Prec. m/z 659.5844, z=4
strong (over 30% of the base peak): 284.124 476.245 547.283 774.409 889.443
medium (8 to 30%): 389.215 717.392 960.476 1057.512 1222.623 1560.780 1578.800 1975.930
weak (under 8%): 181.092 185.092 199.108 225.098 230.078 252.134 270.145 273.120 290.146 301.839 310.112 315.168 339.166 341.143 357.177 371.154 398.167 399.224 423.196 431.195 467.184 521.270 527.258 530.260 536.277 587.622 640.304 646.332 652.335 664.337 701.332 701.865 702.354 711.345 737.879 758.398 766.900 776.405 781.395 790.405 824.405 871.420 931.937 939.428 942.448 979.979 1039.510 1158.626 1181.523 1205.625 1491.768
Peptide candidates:
1. IGIN[Deamidated]HQKPM[Oxidation]SVPTASPADGGLASVDR	fairly high
Modified residues: deamidation on N4 and oxidation on M9; Formula: C111H183N33O39S; Calculated monoisotopic mass: 2634.3072 Da; Error: +0.5 ppm; Intensity explained: 91%; Bond coverage: 15 of 25; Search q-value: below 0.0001; Neutral mass: 2634.308 Da
Fragment matches: internal-SP (185.092) | internal-PT (199.108) | internal-DGG (230.078) | internal-PTA-H2O (252.134) | internal-PTA (270.145) | y2-NH3 (273.120) | internal-PAD (284.124) | y2 (290.146) | internal-PADG (341.143) | internal-PTAS (357.177) | internal-SPAD (371.154) | y3 (389.215) | internal-PADGG (398.167) | b4 (399.224) | internal-GIN[Deamidated]H (423.196) | internal-PM[Oxidation]SV (431.195) | y4 (476.245) | y5-NH3 (530.260) | b5 (536.277) | y5 (547.283) | b19^3+ (640.304) | b6-H2O (646.332) | b6 (664.337) | b13-H2O^2+ (701.865) | b13-NH3^2+ (702.354) | y7 (717.392) | b14-NH3^2+ (737.879) | y8 (774.409) | b15-NH3^2+ (781.395) | y9-H2O (871.420) | y9 (889.443) | y10-H2O (942.448) | y10 (960.476) | b20-NH3^2+ (979.979) | y11-H2O (1039.510) | y11 (1057.512) | b11-CH4SO (1158.626) | b11 (1222.623) | b14 (1491.768) | b15-H2O (1560.780) | b15 (1578.800) | b20 (1975.930)

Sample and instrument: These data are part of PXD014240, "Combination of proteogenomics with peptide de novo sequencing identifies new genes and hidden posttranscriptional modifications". The sample comes from Sordaria macrospora. Sample details: strain: R19027 (wild type); genotype: wild type; genome: PRJNA391581; material: mycelium; time: 7 days; medium: BMM liquid medium; method: trypsin digestion, pH 8. Protein digestion was performed with trypsin.